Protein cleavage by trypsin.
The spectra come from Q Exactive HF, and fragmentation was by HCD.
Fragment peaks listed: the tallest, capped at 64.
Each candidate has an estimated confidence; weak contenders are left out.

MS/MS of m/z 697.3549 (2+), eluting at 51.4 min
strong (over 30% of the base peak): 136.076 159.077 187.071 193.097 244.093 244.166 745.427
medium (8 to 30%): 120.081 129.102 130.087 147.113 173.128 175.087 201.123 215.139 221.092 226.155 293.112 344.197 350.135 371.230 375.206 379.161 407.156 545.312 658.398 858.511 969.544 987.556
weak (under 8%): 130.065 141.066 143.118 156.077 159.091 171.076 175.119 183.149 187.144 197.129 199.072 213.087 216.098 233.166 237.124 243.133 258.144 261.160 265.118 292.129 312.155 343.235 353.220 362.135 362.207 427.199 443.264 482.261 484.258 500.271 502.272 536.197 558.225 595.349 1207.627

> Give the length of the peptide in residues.
13 residues long.

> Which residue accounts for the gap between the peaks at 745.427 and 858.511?
Peak-to-peak difference 113.084; matches leucine or isoleucine (L/I), residue mass 113.084.

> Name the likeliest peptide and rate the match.
#1 DAGYEISLGLMPK | confident, 99%

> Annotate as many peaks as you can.
136.076 imm(Y), 244.166 y2, 244.093 b3, 159.077 a2, 193.097 int. GY-CO, 187.071 b2, 745.427 y7, 375.206 y3, 858.511 y8, 129.102 y1-H2O, 987.556 y9, 545.312 y5, 147.113 y1, 221.092 int. GY, 379.161 a4, 226.155 y2-H2O, 293.112 int. YE, 201.123 int. IS, 371.230 int. ISLG, 173.128 int. IS-CO, 658.398 y6, 350.135 int. GYE, 130.087 y1-NH3, 407.156 b4, 215.139 int. EI-CO, 969.544 y9-H2O, 265.118 int. YE-CO, 536.197 b5, 258.144 int. SLG, 243.133 int. EI, 292.129 int. AGY, 216.098 a3

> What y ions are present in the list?
y1, y2, y3, y5, y6, y7, y8 and y9.

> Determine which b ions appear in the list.
b2, b3, b4 and b5.

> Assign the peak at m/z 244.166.
The ion y2 gives the peak at m/z 244.166; it corresponds to the last 2 residues (PK), charge 1+.